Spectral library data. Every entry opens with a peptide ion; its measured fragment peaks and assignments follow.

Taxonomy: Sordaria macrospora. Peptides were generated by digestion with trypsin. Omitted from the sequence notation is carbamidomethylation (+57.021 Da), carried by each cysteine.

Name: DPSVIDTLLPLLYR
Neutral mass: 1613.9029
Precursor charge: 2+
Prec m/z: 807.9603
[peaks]
(115.086, 2),
(120.081, 3),
(126.427, 2),
(126.453, 2),
(126.466, 1),
(133.043, 1),
(136.075, 2) <immonium Y>,
(159.113, 2),
(167.082, 2),
(175.119, 4) <y_1>,
(185.092, 7) <a_2>,
(187.145, 2) <int. TL-28>,
(195.076, 4) <b_2-18>,
(196.401, 5),
(213.088, 7) <b_2>,
(215.140, 1) <int. TL>,
(233.128, 2),
(261.124, 2),
(264.098, 4),
(268.166, 1),
(282.108, 52) <b_3-18>,
(284.162, 2) <int. PSV>,
(296.197, 4),
(300.119, 21) <b_3>,
(338.179, 3) <y_2>,
(353.179, 3),
(363.167, 7),
(371.193, 4) <a_4>,
(375.481, 2),
(381.176, 34) <b_4-18>,
(399.188, 10) <b_4>,
(512.272, 12) <b_5>,
(644.376, 5) <y_5-17>,
(661.404, 37) <y_5>,
(728.348, 4) <b_7>,
(774.489, 31) <y_6>,
(790.957, 2),
(823.412, 3) <b_8-18>,
(841.428, 2) <b_8>,
(887.569, 21) <y_7>,
(988.615, 31) <y_8>,
(1003.599, 3),
(1061.537, 16),
(1062.558, 10),
(1085.637, 2) <y_9-18>,
(1103.643, 77) <y_9>,
(1119.584, 3),
(1198.704, 3) <y_10-18>,
(1212.066, 3),
(1216.406, 2),
(1216.733, 100) <y_10>,
(1230.687, 18),
(1301.709, 3),
(1315.781, 10) <y_11>,
(1402.822, 8) <y_12>
$$$$
Assignment confidence: 99%

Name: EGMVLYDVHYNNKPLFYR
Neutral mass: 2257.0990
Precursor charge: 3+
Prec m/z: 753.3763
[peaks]
(169.061, 13) <b_2-18>,
(175.119, 21) <y_1>,
(185.165, 8) <int. VL-28>,
(187.071, 40) <b_2>,
(196.923, 14),
(203.121, 14),
(213.159, 10) <int. VL>,
(216.098, 11),
(225.123, 11),
(237.135, 8) <int. VH>,
(242.149, 38),
(249.160, 12),
(283.143, 20) <int. FY-28>,
(288.137, 5) <int. GMV>,
(297.156, 7),
(300.100, 29) <b_3-18>,
(311.138, 17) <int. FY>,
(315.167, 10),
(318.111, 44) <b_3>,
(327.128, 4),
(348.193, 5) <y_5^2>,
(352.162, 9) <int. DVH>,
(356.195, 10),
(371.174, 42),
(385.255, 40),
(389.187, 5),
(392.181, 15) <int. LYD>,
(399.167, 29) <b_4-18>,
(417.177, 5) <b_4>,
(439.233, 6),
(485.246, 5) <y_3>,
(513.350, 10),
(515.223, 8) <int. YDVH>,
(676.408, 5),
(676.849, 20),
(695.386, 96) <y_5>,
(697.361, 5),
(725.880, 6) <y_11^2>,
(726.383, 16),
(778.893, 4),
(791.363, 5),
(823.484, 9) <y_6>,
(852.423, 19),
(864.920, 11) <y_13^2>,
(865.428, 41),
(901.958, 5),
(933.505, 21),
(937.521, 6) <y_7>,
(971.499, 12),
(1048.527, 5),
(1051.565, 44) <y_8>,
(1136.574, 10),
(1197.603, 11) <y_9-17>,
(1214.632, 72) <y_9>,
(1222.596, 19),
(1279.625, 100),
(1351.683, 14) <y_10>,
(1352.676, 20) <y_10+i>,
(1392.709, 44),
(1555.746, 13),
(1555.774, 21),
(1565.776, 11) <y_12>,
(1703.824, 9),
(1841.924, 83) <y_14>
$$$$
Assignment confidence: 99%

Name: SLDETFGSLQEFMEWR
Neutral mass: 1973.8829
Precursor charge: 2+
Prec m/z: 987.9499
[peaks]
(136.077, 2),
(173.129, 37) <a_2>,
(175.119, 15) <y_1>,
(201.124, 16) <b_2>,
(213.087, 3),
(217.081, 3) <int. DE-28>,
(221.127, 3) <int. TF-28>,
(229.117, 2) <int. LD>,
(245.077, 22) <int. DE>,
(249.123, 3) <int. TF>,
(249.160, 2),
(285.193, 2),
(292.131, 2) <int. FGS>,
(298.141, 4) <b_3-18>,
(301.796, 11),
(301.840, 4),
(316.151, 24) <b_3>,
(328.114, 18) <int. DET-18>,
(344.174, 2) <y_2-17>,
(346.124, 19) <int. DET>,
(358.162, 2) <int. LDE>,
(360.158, 2),
(361.199, 38) <y_2>,
(397.137, 2),
(417.195, 3),
(427.184, 2) <b_4-18>,
(431.225, 2),
(445.192, 9) <b_4>,
(463.216, 1),
(475.180, 2),
(490.241, 18) <y_3>,
(493.192, 2) <int. DETF>,
(500.239, 3),
(510.221, 11),
(528.232, 13) <b_5-18>,
(546.244, 5) <b_5>,
(621.279, 20) <y_4>,
(630.275, 2),
(648.370, 7),
(658.275, 2),
(675.296, 3) <b_6-18>,
(732.316, 3) <b_7-18>,
(768.354, 33) <y_5>,
(801.344, 2),
(897.393, 30) <y_6>,
(933.433, 2),
(1008.424, 9) <y_7-17>,
(1009.410, 8),
(1025.453, 56) <y_7>,
(1074.542, 2),
(1117.261, 2),
(1138.534, 37) <y_8>,
(1208.555, 4) <y_9-17>,
(1225.567, 37) <y_9>,
(1264.570, 5) <y_10-18>,
(1265.573, 7) <y_10-17>,
(1266.553, 4),
(1282.587, 100) <y_10>,
(1412.640, 7) <y_11-17>,
(1429.655, 64) <y_11>,
(1530.725, 15),
(1531.697, 50),
(1660.727, 12),
(1775.776, 16)
$$$$
Assignment confidence: 99%

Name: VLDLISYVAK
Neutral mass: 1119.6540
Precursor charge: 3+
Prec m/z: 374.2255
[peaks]
(84.081, 7) <immonium K-17>,
(86.097, 100) <immonium L/I>,
(88.040, 1) <immonium D>,
(91.058, 2),
(110.072, 2),
(120.081, 7),
(126.445, 1),
(126.465, 1),
(129.103, 10) <y_1-18>,
(130.086, 6) <y_1-17>,
(136.076, 1) <immonium Y>,
(147.113, 15) <y_1>,
(183.112, 10),
(185.165, 27) <a_2>,
(197.273, 2),
(199.180, 5) <int. LI-28>,
(200.140, 3) <y_2-18>,
(201.123, 45) <y_2-17>,
(205.098, 1),
(213.160, 8) <b_2>,
(218.150, 15) <y_2>,
(223.108, 4) <int. SY-28>,
(227.175, 2) <int. LI>,
(229.118, 17) <int. LD>,
(251.102, 7) <int. SY>,
(253.093, 1),
(294.183, 1),
(317.217, 12) <y_3>,
(328.186, 21) <b_3>,
(332.160, 2) <int. SYV-18>,
(336.194, 4),
(350.172, 6) <int. SYV>,
(358.067, 7),
(388.241, 3) <y_7-18^2>,
(397.223, 1),
(413.272, 2) <a_4>,
(421.206, 1) <int. SYVA>,
(441.271, 2) <b_4>,
(445.244, 1),
(463.253, 1) <y_4-17>,
(480.284, 2) <y_4>,
(487.327, 1),
(488.288, 2),
(516.284, 2),
(534.287, 1),
(546.291, 2),
(549.304, 8) <y_5-18>,
(567.312, 15) <y_5>,
(573.010, 1),
(576.331, 1),
(577.297, 5),
(662.388, 24) <y_6-18>,
(673.348, 1),
(680.398, 15) <y_6>,
(691.354, 1),
(775.473, 12) <y_7-18>,
(793.476, 6) <y_7>,
(890.498, 10) <y_8-18>,
(908.504, 5) <y_8>
$$$$
Assignment confidence: 99%